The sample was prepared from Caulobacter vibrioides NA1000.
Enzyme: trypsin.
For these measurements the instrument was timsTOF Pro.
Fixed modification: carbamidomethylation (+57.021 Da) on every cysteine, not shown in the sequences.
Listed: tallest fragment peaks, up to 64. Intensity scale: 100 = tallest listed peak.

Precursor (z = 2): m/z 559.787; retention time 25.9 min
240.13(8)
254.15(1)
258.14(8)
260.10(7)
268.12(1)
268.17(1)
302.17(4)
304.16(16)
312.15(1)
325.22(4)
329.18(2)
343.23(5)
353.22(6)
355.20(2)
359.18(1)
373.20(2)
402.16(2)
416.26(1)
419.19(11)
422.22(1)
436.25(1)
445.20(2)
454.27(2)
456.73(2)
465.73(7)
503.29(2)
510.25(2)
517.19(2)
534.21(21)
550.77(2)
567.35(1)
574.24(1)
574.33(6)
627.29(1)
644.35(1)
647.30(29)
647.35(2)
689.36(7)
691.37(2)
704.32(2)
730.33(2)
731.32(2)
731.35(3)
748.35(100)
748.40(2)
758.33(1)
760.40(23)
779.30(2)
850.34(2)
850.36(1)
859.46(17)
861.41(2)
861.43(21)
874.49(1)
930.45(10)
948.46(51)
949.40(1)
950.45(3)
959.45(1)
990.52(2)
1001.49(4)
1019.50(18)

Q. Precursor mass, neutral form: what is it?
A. From (m/z − 1.00728) × 2 we get 1117.559 Da.

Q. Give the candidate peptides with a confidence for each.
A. VASITIDDER
Reliability: 99%

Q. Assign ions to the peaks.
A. y2 = 304.16; y3 = 419.19; y4 = 534.21; y5 = 647.30; y6 = 748.35; y7 = 861.43; y8 = 948.46; y9 = 1019.50; y9++ = 510.25; b3 = 258.14; y3-NH3 = 402.16; y4-NH3 = 517.19; y6-H2O = 730.33; y6-NH3 = 731.32; y7-H2O++ = 422.22; y8-H2O = 930.45; y8-H2O++ = 465.73; y9-H2O = 1001.49; b3-H2O = 240.13; b4-H2O = 353.22; b5-H2O = 454.27; b6-H2O = 567.35; int(SIT) = 302.17; int(ASIT) = 373.20

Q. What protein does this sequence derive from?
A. Lon protease (lon, B8GX12), residues 560 to 569.

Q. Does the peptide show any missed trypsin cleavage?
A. Zero missed sites.

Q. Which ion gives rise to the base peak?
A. The peak at m/z 748.35 is y6: the last 6 residues (TIDDER), charge 1+.

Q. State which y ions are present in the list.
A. y2, y3, y4, y5, y6, y7, y8 and y9.